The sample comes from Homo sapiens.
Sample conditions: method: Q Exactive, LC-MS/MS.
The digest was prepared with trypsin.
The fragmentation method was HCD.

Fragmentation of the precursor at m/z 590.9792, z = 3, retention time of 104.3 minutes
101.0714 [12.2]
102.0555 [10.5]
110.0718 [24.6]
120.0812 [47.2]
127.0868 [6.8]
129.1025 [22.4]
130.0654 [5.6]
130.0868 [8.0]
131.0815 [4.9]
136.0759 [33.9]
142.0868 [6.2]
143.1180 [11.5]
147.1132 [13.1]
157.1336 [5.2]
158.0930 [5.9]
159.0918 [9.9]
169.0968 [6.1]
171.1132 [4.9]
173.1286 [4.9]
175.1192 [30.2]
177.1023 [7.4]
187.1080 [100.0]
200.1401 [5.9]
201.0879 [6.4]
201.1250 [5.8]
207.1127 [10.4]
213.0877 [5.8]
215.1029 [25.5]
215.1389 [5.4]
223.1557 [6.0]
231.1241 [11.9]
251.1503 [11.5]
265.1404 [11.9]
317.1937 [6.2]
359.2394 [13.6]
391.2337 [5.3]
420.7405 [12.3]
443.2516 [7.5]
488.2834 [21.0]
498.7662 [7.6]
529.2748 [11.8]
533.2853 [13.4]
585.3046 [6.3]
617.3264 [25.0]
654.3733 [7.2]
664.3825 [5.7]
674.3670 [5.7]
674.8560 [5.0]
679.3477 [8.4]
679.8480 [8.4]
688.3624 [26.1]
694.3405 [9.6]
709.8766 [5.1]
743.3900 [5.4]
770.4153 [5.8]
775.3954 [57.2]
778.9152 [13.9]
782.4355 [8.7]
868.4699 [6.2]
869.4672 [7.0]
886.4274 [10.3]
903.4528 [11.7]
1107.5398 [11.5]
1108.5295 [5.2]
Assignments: y1 +R (175.1192); y3 +AL (359.2394); y4 +E (488.2834); y5 +E (617.3264); y6 +A (688.3624); y7 +S (775.3954); y8 +Q (903.4528); y10 +GF (1107.5398); y12(2+) +HL (679.3477); y13(2+) +K (743.3900); y14(2+) +A (778.9152); b2 +DV (215.1029); b6 (664.3825); b8 +GF (868.4699); b9(2+) +Q (498.7662); y1-NH3 (158.0930); y8-NH3 (886.4274); b5-H2O (533.2853); a2 (187.1080); precursor-NH3(3+) (585.3046); int. VA-CO (143.1180); int. VA (171.1132); int. AK (200.1401); int. AE (201.0879); int. HL-CO (223.1557); int. HL (251.1503); immonium Q (101.0714); immonium E (102.0555); immonium H (110.0718); immonium F (120.0812); y12(2+) M+1 (679.8480)
Best match: DVAKHLGFQSAEEALR
Match confidence: very high, 99%
Modifications: none; Theoretical neutral mass: 1769.9060 Da; Share of listed intensity explained: 66%; Cleavages seen: 11 of 15; Source protein: Ketohexokinase (KHK, P50053); Position in protein: 194-209; Measured neutral mass: 1769.916 Da; Order not shown by the fragments: D1-V2, H5-L6, G7-F8, A14-L15